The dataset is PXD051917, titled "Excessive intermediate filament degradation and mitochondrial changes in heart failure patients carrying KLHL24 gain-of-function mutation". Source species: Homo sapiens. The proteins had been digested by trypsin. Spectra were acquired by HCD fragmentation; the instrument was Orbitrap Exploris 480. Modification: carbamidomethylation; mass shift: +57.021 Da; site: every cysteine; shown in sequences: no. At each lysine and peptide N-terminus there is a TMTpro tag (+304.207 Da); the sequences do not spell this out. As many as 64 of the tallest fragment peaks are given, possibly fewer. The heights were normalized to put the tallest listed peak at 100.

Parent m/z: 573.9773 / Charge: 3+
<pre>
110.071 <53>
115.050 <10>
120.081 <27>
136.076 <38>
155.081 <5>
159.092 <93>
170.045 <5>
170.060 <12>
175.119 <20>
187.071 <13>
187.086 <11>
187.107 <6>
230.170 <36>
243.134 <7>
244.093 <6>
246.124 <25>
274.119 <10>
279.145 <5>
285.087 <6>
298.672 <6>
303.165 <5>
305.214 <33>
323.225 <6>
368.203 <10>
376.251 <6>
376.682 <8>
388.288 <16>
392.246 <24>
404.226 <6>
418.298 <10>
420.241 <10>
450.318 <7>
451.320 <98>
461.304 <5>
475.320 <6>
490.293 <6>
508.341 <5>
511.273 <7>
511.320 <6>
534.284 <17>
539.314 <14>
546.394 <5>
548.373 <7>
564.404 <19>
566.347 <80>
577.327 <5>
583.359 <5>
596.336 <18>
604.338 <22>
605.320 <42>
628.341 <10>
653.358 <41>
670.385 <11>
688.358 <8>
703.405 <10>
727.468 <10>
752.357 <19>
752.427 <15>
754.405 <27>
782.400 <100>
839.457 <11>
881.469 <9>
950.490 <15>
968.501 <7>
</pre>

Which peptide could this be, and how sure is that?
SFGGEVSWDK (0.99)

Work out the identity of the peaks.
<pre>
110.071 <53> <n/a>
115.050 <10> <internal-GG>
120.081 <27> <imm F>
136.076 <38> <n/a>
155.081 <5> <n/a>
159.092 <93> <imm W>
170.045 <5> <n/a>
170.060 <12> <n/a>
175.119 <20> <n/a>
187.071 <13> <internal-GE>
187.086 <11> <n/a>
187.107 <6> <internal-VS>
230.170 <36> <n/a>
243.134 <7> <n/a>
244.093 <6> <internal-GGE>
246.124 <25> <internal-SW-CO>
274.119 <10> <internal-SW>
279.145 <5> <n/a>
285.087 <6> <n/a>
298.672 <6> <n/a>
303.165 <5> <n/a>
305.214 <33> <whole tag>
323.225 <6> <n/a>
368.203 <10> <y3-NH3++>
376.251 <6> <n/a>
376.682 <8> <n/a>
388.288 <16> <n/a>
392.246 <24> <b1>
404.226 <6> <n/a>
418.298 <10> <n/a>
420.241 <10> <n/a>
450.318 <7> <n/a>
451.320 <98> <y1>
461.304 <5> <n/a>
475.320 <6> <n/a>
490.293 <6> <n/a>
508.341 <5> <n/a>
511.273 <7> <n/a>
511.320 <6> <a2>
534.284 <17> <y6++>
539.314 <14> <b2>
546.394 <5> <n/a>
548.373 <7> <n/a>
564.404 <19> <n/a>
566.347 <80> <y2>
577.327 <5> <n/a>
583.359 <5> <n/a>
596.336 <18> <b3>
604.338 <22> <n/a>
605.320 <42> <n/a>
628.341 <10> <n/a>
653.358 <41> <b4>
670.385 <11> <n/a>
688.358 <8> <n/a>
703.405 <10> <n/a>
727.468 <10> <n/a>
752.357 <19> <n/a>
752.427 <15> <y3>
754.405 <27> <a5>
782.400 <100> <b5>
839.457 <11> <y4>
881.469 <9> <b6>
950.490 <15> <b7-H2O>
968.501 <7> <b7>
</pre>